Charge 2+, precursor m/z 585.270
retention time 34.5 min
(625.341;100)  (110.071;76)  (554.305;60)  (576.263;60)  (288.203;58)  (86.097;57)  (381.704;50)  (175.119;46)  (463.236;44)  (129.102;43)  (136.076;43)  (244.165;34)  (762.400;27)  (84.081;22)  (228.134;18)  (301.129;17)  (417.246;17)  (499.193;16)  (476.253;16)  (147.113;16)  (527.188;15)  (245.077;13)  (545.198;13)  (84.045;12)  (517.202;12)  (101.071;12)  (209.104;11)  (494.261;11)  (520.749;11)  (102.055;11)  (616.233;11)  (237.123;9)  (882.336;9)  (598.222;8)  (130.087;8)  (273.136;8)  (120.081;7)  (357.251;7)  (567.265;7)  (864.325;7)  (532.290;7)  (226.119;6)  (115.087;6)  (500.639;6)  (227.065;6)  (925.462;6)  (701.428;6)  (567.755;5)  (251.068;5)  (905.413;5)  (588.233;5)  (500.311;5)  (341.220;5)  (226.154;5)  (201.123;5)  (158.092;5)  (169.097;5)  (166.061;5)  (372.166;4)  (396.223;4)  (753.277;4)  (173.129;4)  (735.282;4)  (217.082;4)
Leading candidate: EDYHAHEIR
Estimated probability: 0.99
Modifications: none
Calculated monoisotopic mass: 1168.5261 Da
Backbone bonds with an ion: 8 of 8
Peptide ends: one end was not made by the enzyme
Ion assignments: 84.045 = immonium E-H2O, 86.097 = immonium L/I, 102.055 = a1, 110.071 = immonium H, 136.076 = immonium Y, 158.092 = y1-NH3, 175.119 = y1, 209.104 = int HA, 217.082 = a2, 227.065 = b2-H2O, 245.077 = b2, 273.136 = int YH-CO, 288.203 = y2, 301.129 = int YH, 372.166 = int YHA, 381.704 = y6²⁺, 417.246 = y3, 463.236 = y7²⁺, 517.202 = a4, 520.749 = y8²⁺, 527.188 = b4-H2O, 545.198 = b4, 554.305 = y4, 576.263 = precursor-H2O²⁺, 598.222 = b5-H2O, 616.233 = b5, 625.341 = y5, 735.282 = b6-H2O, 762.400 = y6, 864.325 = b7-H2O, 882.336 = b7, 925.462 = y7

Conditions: The digest was prepared with trypsin. These are HCD spectra acquired on Orbitrap Fusion.